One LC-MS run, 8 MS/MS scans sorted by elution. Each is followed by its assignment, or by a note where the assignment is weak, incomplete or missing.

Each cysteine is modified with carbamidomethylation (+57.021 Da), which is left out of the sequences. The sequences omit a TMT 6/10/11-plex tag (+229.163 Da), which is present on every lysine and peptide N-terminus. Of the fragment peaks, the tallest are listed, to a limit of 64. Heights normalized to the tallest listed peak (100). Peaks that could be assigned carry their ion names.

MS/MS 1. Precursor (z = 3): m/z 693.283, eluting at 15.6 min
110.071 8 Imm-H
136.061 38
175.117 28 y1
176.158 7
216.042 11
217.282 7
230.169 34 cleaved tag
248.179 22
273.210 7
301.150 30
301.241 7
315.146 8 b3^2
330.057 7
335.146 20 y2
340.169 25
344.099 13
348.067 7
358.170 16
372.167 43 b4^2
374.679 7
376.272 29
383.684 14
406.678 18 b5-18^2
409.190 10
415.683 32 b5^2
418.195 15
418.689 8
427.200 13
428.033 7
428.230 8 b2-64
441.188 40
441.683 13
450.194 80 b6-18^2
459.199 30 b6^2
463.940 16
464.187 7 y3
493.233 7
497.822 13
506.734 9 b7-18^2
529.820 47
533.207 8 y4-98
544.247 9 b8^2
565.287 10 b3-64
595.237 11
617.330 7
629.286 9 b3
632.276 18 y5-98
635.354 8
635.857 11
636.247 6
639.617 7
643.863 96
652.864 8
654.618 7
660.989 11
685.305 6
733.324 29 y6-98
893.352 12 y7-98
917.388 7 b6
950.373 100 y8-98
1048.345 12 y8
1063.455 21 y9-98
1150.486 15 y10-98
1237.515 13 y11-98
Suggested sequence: M[Oxidation]DHNSSIGCTVS[Phospho]ECR
Confidence in the match: almost certain
Lower-ranked matches: none found
Modifications: oxidation on M1 and phosphorylation on S12
Organism: Clostridium acetobutylicum
Order taken from the database: M1-H3, C9-S12

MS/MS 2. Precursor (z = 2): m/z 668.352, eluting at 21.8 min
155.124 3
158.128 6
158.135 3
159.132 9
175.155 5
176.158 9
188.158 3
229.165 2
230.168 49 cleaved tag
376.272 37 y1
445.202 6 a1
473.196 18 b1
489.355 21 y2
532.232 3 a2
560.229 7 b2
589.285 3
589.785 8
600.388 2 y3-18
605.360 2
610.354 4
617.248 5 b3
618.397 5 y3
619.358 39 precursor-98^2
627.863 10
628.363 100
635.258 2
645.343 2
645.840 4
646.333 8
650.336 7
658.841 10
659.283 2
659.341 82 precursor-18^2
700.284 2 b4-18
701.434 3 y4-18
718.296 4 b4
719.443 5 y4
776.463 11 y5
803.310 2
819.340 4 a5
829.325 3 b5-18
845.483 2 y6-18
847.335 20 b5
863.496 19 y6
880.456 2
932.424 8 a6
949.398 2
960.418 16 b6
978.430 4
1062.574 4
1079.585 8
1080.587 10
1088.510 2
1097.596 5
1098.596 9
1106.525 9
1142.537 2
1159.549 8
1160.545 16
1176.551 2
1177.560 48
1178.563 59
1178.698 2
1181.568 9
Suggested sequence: Y[Phospho]SGTEIK
Confidence in the match: almost certain
Lower-ranked matches: none found
Modifications: phosphorylation on Y1
Organism: Clostridium acetobutylicum
Order taken from the database: none

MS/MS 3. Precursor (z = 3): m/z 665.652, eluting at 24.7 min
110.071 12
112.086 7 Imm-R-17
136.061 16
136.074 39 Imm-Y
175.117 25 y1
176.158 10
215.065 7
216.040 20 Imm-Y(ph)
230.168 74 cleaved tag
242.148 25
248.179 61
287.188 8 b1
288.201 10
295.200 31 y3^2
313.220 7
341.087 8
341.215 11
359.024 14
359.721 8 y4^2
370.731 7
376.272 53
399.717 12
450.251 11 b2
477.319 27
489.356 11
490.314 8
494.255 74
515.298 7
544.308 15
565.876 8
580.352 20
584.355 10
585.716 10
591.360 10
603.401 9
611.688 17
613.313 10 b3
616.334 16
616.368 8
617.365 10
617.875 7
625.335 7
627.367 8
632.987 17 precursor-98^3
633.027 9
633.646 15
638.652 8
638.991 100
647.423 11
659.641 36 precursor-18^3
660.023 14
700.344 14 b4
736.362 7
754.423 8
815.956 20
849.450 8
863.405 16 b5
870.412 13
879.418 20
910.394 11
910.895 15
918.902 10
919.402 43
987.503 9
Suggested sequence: GYYSYY[Phospho]GNEGKR
Confidence in the match: highly likely
Lower-ranked matches: none found
Modifications: phosphorylation on Y6
Organism: Clostridium acetobutylicum
Order taken from the database: Y6-N8, G10-K11

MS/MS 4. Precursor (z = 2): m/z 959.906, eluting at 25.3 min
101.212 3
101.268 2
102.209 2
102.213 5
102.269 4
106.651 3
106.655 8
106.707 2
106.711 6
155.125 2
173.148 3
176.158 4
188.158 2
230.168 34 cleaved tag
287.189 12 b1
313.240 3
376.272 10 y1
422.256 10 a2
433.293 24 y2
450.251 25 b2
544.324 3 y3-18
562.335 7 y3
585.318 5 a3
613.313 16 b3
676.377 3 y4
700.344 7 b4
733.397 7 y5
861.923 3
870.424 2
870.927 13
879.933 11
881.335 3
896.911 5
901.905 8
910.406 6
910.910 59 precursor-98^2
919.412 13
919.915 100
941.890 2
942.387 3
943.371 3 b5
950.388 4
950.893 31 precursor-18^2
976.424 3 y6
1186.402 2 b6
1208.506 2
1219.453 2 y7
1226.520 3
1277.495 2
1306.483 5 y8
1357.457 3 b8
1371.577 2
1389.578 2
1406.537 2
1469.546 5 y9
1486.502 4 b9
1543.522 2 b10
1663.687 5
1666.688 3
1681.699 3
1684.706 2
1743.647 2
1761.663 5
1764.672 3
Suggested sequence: GYYSY[Phospho]Y[Phospho]GNEGK
Confidence in the match: almost certain
Lower-ranked matches: none found
Modifications: phosphorylation on Y5 and phosphorylation on Y6
Organism: Clostridium acetobutylicum
Order taken from the database: none

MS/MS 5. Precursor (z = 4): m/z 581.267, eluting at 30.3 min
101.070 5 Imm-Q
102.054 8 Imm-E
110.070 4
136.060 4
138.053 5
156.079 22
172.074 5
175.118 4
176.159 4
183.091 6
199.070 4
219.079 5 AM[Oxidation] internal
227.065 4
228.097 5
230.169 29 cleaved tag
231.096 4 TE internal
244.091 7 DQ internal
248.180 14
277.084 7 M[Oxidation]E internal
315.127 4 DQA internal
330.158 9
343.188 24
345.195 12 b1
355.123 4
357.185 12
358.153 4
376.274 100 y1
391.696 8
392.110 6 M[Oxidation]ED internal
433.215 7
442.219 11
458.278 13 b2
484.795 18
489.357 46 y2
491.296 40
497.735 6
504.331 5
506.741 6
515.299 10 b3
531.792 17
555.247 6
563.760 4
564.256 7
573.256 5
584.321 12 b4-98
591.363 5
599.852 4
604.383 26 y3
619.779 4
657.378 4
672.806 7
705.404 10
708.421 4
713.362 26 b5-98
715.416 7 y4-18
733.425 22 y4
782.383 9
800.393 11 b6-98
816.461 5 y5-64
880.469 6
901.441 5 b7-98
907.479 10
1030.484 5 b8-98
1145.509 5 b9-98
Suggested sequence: DIGS[Phospho]ESTEDQAM[Oxidation]EDIK
Confidence in the match: highly likely
Lower-ranked matches: none found
Modifications: phosphorylation on S4 and oxidation on M12
Organism: Bos taurus
Order taken from the database: S4-M12

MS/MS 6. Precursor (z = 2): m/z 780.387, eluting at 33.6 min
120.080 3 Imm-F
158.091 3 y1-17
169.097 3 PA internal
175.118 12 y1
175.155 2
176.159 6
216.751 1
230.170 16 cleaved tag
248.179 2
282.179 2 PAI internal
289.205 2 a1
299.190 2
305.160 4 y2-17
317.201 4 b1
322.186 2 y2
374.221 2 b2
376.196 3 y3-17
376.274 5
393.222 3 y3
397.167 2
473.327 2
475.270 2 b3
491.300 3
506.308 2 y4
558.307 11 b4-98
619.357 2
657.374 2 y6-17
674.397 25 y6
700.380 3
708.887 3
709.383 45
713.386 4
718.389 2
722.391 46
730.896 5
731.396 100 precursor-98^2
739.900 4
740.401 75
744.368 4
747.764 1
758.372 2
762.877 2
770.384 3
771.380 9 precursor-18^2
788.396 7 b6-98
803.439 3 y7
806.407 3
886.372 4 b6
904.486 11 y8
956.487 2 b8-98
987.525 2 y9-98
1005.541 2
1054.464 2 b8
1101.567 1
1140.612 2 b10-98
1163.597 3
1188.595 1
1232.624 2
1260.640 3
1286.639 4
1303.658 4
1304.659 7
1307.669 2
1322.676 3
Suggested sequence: SGTT[Phospho]TEPAIAFR
Confidence in the match: highly likely
Lower-ranked matches: SGT[Phospho]TTEPAIAFR [less likely]
Same sequence; the site is what is uncertain.
Modifications: phosphorylation on T4
Organism: Clostridium acetobutylicum
Order taken from the database: P7-A8

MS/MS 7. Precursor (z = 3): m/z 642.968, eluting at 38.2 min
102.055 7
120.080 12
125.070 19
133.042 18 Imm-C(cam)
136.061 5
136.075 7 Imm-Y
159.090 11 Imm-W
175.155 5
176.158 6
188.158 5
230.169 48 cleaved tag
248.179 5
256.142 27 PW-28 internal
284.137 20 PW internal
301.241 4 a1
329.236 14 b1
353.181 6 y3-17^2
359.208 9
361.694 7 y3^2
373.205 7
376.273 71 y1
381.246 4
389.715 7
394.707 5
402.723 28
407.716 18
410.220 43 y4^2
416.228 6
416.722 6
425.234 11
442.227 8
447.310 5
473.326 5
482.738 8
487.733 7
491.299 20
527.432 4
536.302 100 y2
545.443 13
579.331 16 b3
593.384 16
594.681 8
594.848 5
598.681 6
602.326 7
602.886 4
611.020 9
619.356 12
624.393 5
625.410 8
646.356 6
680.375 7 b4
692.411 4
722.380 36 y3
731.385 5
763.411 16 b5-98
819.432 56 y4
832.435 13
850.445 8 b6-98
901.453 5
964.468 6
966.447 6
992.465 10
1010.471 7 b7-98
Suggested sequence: VYSTT[Phospho]SCPWCK
Confidence in the match: more likely than not
Lower-ranked matches: VYSTTS[Phospho]CPWCK [less likely]
Same sequence; the site is what is uncertain.
Organism: Clostridium acetobutylicum

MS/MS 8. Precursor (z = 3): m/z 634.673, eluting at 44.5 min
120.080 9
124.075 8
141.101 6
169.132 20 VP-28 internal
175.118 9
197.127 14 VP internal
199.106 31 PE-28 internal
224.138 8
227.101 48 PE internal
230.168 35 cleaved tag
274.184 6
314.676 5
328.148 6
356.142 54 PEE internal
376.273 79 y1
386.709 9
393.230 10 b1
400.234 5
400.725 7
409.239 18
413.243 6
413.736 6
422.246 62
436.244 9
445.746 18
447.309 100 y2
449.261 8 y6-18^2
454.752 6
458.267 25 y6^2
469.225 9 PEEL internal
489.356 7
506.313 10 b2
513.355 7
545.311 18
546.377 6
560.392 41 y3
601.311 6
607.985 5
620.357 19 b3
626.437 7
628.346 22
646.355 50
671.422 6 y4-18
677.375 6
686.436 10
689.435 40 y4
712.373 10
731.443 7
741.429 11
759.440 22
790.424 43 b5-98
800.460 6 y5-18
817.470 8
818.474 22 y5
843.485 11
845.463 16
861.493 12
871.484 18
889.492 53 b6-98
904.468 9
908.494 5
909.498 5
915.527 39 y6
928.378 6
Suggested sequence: YLNT[Phospho]SVPEELAK
Confidence in the match: more likely than not
Lower-ranked matches: YLNTS[Phospho]VPEELAK [less likely]
Same sequence; the site is what is uncertain.
Organism: Clostridium acetobutylicum

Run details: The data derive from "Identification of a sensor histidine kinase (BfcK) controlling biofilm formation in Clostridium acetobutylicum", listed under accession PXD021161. The material is from Clostridium acetobutylicum. Recorded for this sample: medium: P2 fermentation medium. The peptides come from proteins digested with trypsin. How were the spectra acquired? On Q Exactive, using HCD.